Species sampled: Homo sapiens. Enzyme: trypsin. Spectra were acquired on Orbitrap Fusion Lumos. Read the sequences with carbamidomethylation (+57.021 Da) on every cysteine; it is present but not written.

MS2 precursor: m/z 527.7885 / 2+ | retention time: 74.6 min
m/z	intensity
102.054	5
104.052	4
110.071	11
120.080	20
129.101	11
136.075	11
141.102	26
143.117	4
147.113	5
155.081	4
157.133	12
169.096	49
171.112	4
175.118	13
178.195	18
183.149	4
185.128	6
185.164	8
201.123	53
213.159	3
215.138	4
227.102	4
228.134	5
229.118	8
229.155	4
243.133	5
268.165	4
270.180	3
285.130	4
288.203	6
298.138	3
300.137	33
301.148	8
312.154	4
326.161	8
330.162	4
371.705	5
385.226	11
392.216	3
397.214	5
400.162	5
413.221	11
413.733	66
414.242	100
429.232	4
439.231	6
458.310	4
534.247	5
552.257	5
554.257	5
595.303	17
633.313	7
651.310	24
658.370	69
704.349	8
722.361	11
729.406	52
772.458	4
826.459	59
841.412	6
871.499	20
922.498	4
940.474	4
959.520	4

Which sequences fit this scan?
DIPAMLPAAR, 0.99

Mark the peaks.
104.052 → imm. M
141.102 → internal PA-CO
169.096 → internal PA
175.118 → y1
201.123 → a2
229.118 → b2
300.137 → internal PAM
413.221 → internal IPAM
413.733 → y8^2
414.242 → y4
658.370 → y6
729.406 → y7
826.459 → y8

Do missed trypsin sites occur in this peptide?
The peptide contains none.